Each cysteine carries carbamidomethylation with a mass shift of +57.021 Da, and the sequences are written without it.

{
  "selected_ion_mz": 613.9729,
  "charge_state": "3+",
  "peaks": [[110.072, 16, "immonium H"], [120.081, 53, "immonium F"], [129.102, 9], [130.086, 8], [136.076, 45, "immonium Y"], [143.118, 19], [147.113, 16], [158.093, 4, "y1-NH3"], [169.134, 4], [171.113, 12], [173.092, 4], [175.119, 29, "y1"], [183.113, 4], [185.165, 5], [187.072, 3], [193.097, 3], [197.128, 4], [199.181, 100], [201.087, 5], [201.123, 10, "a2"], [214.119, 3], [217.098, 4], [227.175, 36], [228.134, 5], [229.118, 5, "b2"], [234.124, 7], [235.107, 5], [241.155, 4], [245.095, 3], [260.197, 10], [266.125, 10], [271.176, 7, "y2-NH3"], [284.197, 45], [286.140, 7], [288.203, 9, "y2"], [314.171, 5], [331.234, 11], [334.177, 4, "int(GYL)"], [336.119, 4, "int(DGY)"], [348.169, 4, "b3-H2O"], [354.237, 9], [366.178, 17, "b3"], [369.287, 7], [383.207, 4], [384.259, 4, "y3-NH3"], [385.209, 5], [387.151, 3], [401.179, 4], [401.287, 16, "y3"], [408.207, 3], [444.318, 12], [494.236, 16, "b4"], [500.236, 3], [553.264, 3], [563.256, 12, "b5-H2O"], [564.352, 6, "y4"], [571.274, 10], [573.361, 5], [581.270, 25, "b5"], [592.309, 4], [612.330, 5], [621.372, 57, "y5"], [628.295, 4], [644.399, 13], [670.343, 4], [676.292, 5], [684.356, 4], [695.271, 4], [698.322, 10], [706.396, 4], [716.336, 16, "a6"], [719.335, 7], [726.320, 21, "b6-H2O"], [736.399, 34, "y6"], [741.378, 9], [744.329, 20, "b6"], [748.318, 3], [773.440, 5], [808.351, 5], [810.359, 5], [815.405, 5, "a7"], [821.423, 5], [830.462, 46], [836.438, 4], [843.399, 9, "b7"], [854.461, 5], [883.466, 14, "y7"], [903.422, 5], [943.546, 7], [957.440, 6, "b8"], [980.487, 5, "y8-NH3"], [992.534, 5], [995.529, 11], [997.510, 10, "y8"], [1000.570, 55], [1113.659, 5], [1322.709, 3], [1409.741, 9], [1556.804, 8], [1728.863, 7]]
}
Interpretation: DIHQSYVNFDGYLLR
Probability correct: 99%
Measured neutral mass: 1838.897 Da

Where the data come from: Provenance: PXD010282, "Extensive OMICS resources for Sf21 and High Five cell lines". The study's record names Spodoptera frugiperda and Trichoplusia ni. Sample details: strain: Sf21; material: cells; extract: tryptic peptides, high pH reversed-phase prefractionated; method: MaxQuant Andromeda peak list, HCD FTMS. Proteins were proteolysed with trypsin. The software merged each recognised isotope cluster into one peak at charge 1.